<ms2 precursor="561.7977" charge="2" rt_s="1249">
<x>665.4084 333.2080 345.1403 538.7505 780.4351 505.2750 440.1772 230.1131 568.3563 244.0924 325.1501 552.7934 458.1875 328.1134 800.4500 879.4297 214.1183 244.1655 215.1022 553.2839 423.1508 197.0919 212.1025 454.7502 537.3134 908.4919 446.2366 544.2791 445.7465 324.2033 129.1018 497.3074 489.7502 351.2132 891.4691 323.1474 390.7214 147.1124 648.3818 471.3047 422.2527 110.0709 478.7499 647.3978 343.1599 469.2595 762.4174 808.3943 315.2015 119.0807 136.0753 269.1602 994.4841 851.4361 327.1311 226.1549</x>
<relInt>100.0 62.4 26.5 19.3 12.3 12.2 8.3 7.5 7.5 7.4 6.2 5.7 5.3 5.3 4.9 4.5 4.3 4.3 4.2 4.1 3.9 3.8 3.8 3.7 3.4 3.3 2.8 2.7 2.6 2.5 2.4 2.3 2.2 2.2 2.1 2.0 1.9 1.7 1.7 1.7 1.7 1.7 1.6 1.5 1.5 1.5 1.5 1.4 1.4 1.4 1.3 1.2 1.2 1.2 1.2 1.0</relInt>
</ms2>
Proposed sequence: [Acetyl]-ATQDPPRAPK (0.99)
Mass error: -1.8 ppm
Matched intensity: 83%
Protein's organism: Rhodotorula toruloides
Neutral mass: 1121.581 Da
Annotation: y1-H2O 129.1018 | y1 147.1124 | b2-H2O 197.0919 | int(TQ-H2O) 212.1025 | b2 215.1022 | y2-H2O 226.1549 | int(TQ) 230.1131 | int(QD) 244.0924 | y2 244.1655 | y3 315.2015 | b3-H2O 325.1501 | int(TQD-H2O) 327.1311 | y6^2 333.2080 | b3 343.1599 | int(TQD) 345.1403 | int(PPR) 351.2132 | y7^2 390.7214 | int(PPRA) 422.2527 | b4-H2O 440.1772 | y8-H2O^2 445.7465 | y8-NH3^2 446.2366 | y8^2 454.7502 | b4 458.1875 | y4 471.3047 | y9^2 505.2750 | precursor-H2O^2 552.7934 | precursor-NH3^2 553.2839 | y5 568.3563 | y6-NH3 648.3818 | y6 665.4084 | y7-H2O 762.4174 | y7 780.4351 | b7 808.3943 | a8 851.4361 | b8 879.4297 | y8-NH3 891.4691 | y8 908.4919

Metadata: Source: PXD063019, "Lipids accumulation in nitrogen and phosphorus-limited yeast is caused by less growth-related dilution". The study's record names Yarrowia lipolytica and Rhodotorula toruloides. The sample: strain: IFO0880; material: cells; method: label-free data-dependent acquisition, Orbitrap Fusion Lumos. Digest: trypsin. Fragmentation was carried out by HCD.